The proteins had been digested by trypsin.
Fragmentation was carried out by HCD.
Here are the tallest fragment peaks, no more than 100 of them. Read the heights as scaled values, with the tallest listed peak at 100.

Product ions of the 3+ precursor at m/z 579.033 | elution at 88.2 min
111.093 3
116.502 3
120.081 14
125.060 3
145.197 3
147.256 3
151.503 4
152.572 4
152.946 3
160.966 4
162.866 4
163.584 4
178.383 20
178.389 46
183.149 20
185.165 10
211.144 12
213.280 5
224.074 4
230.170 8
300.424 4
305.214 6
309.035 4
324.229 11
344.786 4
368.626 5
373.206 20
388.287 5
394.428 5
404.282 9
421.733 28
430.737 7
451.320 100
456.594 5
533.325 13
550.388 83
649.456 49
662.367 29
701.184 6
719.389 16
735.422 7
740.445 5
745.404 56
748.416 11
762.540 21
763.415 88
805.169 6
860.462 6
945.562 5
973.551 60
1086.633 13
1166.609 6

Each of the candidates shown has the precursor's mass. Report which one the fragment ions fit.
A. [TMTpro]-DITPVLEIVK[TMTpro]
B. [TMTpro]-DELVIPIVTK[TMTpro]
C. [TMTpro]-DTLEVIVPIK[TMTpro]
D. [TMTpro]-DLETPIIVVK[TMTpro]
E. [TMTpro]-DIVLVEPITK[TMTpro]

Choose D, [TMTpro]-DLETPIIVVK[TMTpro]. Matched b and y ions: 3 for A, 2 for B, 2 for C, 10 for D and 3 for E.

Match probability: 99%
Annotation:
internal PI-CO	183.149
internal PI	211.144
whole tag	305.214
internal PII	324.229
y(1)	451.320
b(2)	533.325
y(2)	550.388
y(3)	649.456
b(3)	662.367
a(4)	735.422
b(4)-H2O	745.404
y(4)	762.540
b(4)	763.415
b(5)	860.462
a(6)	945.562
b(6)	973.551
b(7)	1086.633